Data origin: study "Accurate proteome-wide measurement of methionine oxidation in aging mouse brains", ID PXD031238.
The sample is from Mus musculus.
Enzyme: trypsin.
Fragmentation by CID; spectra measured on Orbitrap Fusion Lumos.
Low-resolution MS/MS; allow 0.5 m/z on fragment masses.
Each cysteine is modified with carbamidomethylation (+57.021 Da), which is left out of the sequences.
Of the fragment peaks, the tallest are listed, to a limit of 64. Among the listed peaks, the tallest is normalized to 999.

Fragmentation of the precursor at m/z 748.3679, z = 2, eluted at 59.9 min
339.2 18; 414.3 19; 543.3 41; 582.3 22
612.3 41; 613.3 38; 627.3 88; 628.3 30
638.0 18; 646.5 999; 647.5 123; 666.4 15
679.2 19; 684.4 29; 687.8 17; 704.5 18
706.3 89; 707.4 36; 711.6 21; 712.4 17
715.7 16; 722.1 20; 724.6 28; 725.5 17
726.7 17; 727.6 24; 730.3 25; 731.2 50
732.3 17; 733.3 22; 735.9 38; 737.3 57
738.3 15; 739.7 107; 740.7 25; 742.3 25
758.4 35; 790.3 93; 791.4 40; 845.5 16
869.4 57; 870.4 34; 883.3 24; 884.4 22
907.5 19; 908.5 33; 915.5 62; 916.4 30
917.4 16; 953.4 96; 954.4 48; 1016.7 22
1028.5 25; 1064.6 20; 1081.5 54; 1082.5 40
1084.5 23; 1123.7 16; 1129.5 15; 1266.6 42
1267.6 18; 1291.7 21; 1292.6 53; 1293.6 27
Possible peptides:
1. GFPLQYYPYYGK	99%
Calculated monoisotopic mass: 1494.7184 Da | Error: +1.9 ppm | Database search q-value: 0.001 | Protein's organism: Mus musculus | Measured neutral mass: 1494.721 Da | Specificity: one end was not made by the enzyme | Order not shown by the fragments: G1-F2, P3-L4, P8-Y9, G11-K12
Assigned peaks:
339.2 18 <?>; 414.3 19 <?>; 543.3 41 <b(5)>; 582.3 22 <?>
612.3 41 <?>; 613.3 38 <?>; 627.3 88 <y(5)>; 628.3 30 <y(5)+i>
638.0 18 <?>; 646.5 999 <y(10)(2+)>; 647.5 123 <?>; 666.4 15 <?>
679.2 19 <?>; 684.4 29 <?>; 687.8 17 <?>; 704.5 18 <?>
706.3 89 <b(6)>; 707.4 36 <b(6)+i>; 711.6 21 <?>; 712.4 17 <?>
715.7 16 <?>; 722.1 20 <?>; 724.6 28 <?>; 725.5 17 <?>
726.7 17 <?>; 727.6 24 <?>; 730.3 25 <?>; 731.2 50 <?>
732.3 17 <?>; 733.3 22 <?>; 735.9 38 <?>; 737.3 57 <?>
738.3 15 <?>; 739.7 107 <parent-H2O(2+)>; 740.7 25 <?>; 742.3 25 <?>
758.4 35 <?>; 790.3 93 <y(6)>; 791.4 40 <y(6)+i>; 845.5 16 <?>
869.4 57 <b(7)>; 870.4 34 <b(7)+i>; 883.3 24 <?>; 884.4 22 <?>
907.5 19 <?>; 908.5 33 <?>; 915.5 62 <?>; 916.4 30 <?>
917.4 16 <?>; 953.4 96 <y(7)>; 954.4 48 <y(7)+i>; 1016.7 22 <?>
1028.5 25 <?>; 1064.6 20 <?>; 1081.5 54 <y(8)>; 1082.5 40 <y(8)+i>
1084.5 23 <?>; 1123.7 16 <?>; 1129.5 15 <b(9)>; 1266.6 42 <?>
1267.6 18 <?>; 1291.7 21 <y(10)>; 1292.6 53 <b(10)>; 1293.6 27 <b(10)+i>